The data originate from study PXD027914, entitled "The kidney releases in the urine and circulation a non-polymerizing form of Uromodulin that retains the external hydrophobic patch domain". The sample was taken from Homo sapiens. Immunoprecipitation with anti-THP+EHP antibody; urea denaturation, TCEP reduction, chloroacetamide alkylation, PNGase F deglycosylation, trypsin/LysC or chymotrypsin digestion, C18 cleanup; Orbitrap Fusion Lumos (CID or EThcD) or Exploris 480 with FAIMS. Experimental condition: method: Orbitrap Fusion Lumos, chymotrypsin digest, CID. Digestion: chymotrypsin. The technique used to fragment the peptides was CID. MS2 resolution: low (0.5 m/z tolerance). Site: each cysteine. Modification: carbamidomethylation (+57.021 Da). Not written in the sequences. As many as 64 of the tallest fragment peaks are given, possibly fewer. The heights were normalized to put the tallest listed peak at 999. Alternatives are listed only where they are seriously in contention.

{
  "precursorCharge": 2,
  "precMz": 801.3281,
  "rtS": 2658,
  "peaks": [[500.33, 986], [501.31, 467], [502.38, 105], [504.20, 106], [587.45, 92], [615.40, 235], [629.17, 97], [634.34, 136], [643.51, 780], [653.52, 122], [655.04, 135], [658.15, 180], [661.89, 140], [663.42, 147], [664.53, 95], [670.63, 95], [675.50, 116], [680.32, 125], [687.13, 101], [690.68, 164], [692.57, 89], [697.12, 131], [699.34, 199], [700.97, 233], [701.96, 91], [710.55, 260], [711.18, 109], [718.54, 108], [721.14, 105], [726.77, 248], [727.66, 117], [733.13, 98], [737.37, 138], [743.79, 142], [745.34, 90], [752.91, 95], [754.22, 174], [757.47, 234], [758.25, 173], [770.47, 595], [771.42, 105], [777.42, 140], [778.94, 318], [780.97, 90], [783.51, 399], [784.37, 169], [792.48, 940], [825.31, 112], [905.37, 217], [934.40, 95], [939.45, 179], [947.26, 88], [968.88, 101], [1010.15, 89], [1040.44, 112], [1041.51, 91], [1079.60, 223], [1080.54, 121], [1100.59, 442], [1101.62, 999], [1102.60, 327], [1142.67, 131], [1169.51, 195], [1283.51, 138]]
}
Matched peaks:
663.42  y6
777.42  y7
792.48  precursor-H2O++
825.31  b6
939.45  b7
1040.44  b8
1041.51  b8 iso1
1169.51  b9
1283.51  b10
Hits: {"RVYCDMNTENGGW": "good"}
Mods: only the fixed ones | Formula: C66H96N20O23S2 | Monoisotopic mass: 1600.6399 Da | Explained intensity: 15% | Bonds covered: 5 of 12 | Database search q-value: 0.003 | Observed mass: 1600.642 Da